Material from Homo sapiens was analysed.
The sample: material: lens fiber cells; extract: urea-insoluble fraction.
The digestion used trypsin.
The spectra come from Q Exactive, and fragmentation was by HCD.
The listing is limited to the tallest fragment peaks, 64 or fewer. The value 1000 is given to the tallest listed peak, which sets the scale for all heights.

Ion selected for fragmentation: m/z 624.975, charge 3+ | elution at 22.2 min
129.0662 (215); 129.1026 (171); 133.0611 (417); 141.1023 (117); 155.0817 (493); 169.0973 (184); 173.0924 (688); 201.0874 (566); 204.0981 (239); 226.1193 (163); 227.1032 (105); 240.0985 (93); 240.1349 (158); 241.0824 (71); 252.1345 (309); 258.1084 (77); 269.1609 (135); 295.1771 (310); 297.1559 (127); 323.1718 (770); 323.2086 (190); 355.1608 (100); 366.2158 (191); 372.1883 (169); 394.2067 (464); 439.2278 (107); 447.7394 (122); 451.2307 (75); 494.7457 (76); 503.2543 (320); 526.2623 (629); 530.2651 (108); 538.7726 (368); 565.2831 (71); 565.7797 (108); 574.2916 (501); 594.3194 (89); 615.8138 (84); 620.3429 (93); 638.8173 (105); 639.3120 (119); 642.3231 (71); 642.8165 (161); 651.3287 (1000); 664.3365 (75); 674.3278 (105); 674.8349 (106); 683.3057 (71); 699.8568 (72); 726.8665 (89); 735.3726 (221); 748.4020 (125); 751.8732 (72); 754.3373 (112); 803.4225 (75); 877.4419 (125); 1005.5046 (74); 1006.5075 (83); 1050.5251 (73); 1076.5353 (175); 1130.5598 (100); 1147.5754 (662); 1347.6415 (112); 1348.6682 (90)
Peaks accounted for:
mz,ion
133.0611,y2 +GG
204.0981,y3 +A
372.1883,y5 +PA
526.2623,y7 +PG
201.0874,b2 +AE
594.3194,b6
638.8173,b12^2
1347.6415,b13 +A
674.3278,b13^2
530.2651,b10-18^2
173.0924,a2
226.1193,internal APG
240.1349,internal AAP
252.1345,internal PGP
297.1559,internal AAPG
323.1718,internal APGP
323.2086,internal PPK
355.1608,internal PEQ
394.2067,internal PGPAA
451.2307,internal PGPAAG
620.3429,internal PPKAPE
674.8349,b13^2 M+1
Best hit: AEPPKAPEQEQAAPGPAAGG (prob. 85%)
Mods: none; Calculated mass: 1871.9014 Da; Explained intensity: 43%; Backbone bonds with an ion: 7 of 19; Protein: Brain acid soluble protein 1 (BASP1, P80723); Position in protein: 98-117; Precursor neutral mass: 1871.903 Da; Order taken from the database: A1-E2, P3-A6, P7-A12, P14-G15, P16-A17